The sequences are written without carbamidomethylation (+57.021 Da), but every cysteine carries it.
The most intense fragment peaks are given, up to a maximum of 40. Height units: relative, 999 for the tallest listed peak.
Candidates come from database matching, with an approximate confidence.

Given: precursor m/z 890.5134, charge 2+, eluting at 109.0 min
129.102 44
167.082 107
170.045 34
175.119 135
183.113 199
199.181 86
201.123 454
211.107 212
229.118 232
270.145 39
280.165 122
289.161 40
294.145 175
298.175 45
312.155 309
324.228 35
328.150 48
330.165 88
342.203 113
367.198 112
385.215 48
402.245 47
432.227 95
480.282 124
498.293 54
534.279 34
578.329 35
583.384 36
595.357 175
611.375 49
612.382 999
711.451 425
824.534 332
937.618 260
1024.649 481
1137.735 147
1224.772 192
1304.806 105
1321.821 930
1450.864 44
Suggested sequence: EVTEPSLSLLVPILNR
Certainty: 0.99
Calculated mass: 1779.0142 Da
Precursor error: -1.1 ppm
Matched intensity: 82%
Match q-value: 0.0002
Protein: [NU+] prion formation protein 1 (NEW1, Q08972)
Protein positions: 377-392
Specificity: one end was not made by the enzyme
Residues whose order the peaks leave open: E1-V2, P12-I13
Assignments:
- 175.119: y1
- 289.161: y2
- 402.245: y3
- 612.382: y5
- 711.451: y6
- 824.534: y7
- 937.618: y8
- 1024.649: y9
- 1137.735: y10
- 1224.772: y11
- 1321.821: y12
- 1450.864: y13
- 229.118: b2
- 330.165: b3
- 385.215: y3-NH3
- 595.357: y5-NH3
- 211.107: b2-H2O
- 312.155: b3-H2O
- 201.123: a2
- 280.165: PSL-H2O internal
- 298.175: PSL internal
- 324.228: PIL internal
- 328.150: TEP internal
- 498.293: PSLSL internal
- 611.375: PSLSLL internal

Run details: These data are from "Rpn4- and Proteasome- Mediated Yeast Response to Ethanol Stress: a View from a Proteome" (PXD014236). The sample under study is from Saccharomyces cerevisiae. The sample: medium: YPD. Enzymatic digestion was performed using trypsin. The peptides were measured on Q Exactive HF.